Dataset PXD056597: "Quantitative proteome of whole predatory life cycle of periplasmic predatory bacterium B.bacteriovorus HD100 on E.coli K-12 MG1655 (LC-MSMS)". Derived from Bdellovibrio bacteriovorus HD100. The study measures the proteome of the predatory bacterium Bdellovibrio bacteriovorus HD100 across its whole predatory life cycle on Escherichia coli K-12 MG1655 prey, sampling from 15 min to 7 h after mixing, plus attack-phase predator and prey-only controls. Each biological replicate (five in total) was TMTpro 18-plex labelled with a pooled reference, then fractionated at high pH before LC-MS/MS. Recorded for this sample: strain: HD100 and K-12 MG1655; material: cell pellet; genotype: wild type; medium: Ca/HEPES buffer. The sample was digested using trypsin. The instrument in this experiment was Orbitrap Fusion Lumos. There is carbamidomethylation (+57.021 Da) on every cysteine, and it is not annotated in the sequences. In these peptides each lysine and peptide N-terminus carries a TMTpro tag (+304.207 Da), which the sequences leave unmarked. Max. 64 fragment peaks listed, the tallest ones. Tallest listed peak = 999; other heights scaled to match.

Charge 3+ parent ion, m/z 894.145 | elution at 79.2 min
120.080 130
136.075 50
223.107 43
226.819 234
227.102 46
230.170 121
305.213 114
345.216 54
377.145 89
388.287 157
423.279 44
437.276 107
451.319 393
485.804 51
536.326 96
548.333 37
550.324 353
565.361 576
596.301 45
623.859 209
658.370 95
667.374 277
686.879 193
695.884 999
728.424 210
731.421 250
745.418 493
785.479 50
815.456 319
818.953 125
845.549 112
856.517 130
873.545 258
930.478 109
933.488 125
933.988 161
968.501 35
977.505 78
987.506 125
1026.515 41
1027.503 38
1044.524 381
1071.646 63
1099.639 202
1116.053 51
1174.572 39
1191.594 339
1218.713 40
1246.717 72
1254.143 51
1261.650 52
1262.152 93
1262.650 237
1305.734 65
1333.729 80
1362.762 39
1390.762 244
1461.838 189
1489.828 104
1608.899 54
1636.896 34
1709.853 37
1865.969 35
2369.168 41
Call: RVELAPEFSGVFGGDSYNK
Confidence in the match: 99%
Monoisotopic mass: 2679.4154 Da
Backbone bonds with an ion: 15 of 18
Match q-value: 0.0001
Organism: Bdellovibrio bacteriovorus
Neutral mass: 2679.413 Da
Order taken from the database: R1-E3, L4-A5
Peak labels:
120.080 immonium F
136.075 immonium Y
227.102 int PE
305.213 tag ion
345.216 b3++
377.145 int FGGD
437.276 b5++
451.319 y1+
485.804 b6++
548.333 y2-NH3+
550.324 b7++
565.361 y2+
596.301 y8++
623.859 b8++
658.370 b9-H2O++
667.374 b9++
686.879 b10-H2O++
695.884 b10++
728.424 y3+
745.418 b11++
785.479 b4-NH3+
815.456 y4+
818.953 b12++
845.549 a5+
856.517 b5-NH3+
873.545 b5+
930.478 y5+
933.488 b15++
933.988 b15++ isotope
987.506 y6+
1026.515 y7-H2O+
1027.503 y7-NH3+
1044.524 y7+
1071.646 a7+
1099.639 b7+
1174.572 y8-NH3+
1191.594 y8+
1218.713 a8+
1246.717 b8+
1333.729 b9+
1362.762 a10+
1390.762 b10+
1461.838 a11+
1489.828 b11+
1608.899 a12+
1636.896 b12+
1865.969 b15+